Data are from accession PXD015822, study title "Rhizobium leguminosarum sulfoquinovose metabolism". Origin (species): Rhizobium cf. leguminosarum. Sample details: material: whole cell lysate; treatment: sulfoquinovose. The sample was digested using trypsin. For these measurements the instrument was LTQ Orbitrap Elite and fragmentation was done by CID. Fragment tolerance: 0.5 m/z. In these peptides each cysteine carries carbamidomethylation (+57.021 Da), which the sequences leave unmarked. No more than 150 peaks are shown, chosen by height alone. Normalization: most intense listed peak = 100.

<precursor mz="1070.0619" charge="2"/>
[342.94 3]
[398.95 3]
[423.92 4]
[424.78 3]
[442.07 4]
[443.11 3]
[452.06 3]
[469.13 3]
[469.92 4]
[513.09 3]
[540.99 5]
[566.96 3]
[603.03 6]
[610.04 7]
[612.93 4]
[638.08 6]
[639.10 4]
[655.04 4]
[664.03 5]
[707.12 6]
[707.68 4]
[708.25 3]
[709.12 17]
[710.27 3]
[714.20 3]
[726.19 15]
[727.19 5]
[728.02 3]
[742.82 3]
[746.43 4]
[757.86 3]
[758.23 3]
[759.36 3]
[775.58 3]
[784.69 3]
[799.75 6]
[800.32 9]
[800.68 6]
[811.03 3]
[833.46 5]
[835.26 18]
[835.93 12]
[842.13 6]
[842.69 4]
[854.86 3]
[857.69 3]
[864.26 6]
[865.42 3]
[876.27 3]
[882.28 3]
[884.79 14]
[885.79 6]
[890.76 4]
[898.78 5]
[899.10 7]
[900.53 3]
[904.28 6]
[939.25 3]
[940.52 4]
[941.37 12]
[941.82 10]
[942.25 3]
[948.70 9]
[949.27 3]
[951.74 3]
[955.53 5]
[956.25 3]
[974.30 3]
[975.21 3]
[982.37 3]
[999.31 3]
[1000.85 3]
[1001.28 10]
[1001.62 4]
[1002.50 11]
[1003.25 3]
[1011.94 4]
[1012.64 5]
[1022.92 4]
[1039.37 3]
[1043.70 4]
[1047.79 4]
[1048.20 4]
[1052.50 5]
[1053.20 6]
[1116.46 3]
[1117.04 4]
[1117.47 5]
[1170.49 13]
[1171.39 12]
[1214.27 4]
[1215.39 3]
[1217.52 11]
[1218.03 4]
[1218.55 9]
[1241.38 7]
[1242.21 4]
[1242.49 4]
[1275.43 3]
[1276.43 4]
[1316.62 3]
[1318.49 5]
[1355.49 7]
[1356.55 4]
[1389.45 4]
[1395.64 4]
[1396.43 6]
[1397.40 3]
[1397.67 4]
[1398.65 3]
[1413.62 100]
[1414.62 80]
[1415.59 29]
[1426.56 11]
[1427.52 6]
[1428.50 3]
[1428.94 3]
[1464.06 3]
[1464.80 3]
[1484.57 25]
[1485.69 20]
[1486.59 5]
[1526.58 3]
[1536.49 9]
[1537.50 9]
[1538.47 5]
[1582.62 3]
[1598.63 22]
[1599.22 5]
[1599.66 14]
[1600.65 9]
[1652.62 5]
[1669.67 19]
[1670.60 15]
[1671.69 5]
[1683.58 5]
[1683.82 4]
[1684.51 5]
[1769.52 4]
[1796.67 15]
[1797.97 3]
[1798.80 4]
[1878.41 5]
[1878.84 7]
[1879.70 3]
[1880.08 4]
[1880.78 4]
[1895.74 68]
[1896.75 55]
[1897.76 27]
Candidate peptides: {"AADIVANAPVTDHNFFLVPK": 0.99}
Elemental formula: C99H151N25O28; Calculated monoisotopic mass: 2138.1160 Da; Precursor error: -3.2 ppm; Matched intensity: 51%; Backbone bonds with an ion: 15 of 19; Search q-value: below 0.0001
What each peak is:
442.07 → a5
452.06 → b5-H2O
513.09 → a6
709.12 → b8-NH3
710.27 → b8-NH3 13C
726.19 → b8
727.19 → b8 13C
800.32 → y14²⁺
835.26 → y15²⁺
864.26 → y7
865.42 → y7 13C
884.79 → y16²⁺
904.28 → b10-H2O
941.37 → y17²⁺
1001.28 → y8
1116.46 → y9
1217.52 → y10
1275.43 → b13
1389.45 → b14
1395.64 → y12-H2O
1413.62 → y12
1414.62 → y12 13C
1484.57 → y13
1485.69 → y13 13C
1536.49 → b15
1537.50 → b15 13C
1598.63 → y14
1652.62 → y15-NH3
1669.67 → y15
1670.60 → y15 13C
1683.58 → b16
1796.67 → b17
1878.84 → b18-NH3
1879.70 → b18-NH3 13C
1895.74 → b18
1896.75 → b18 13C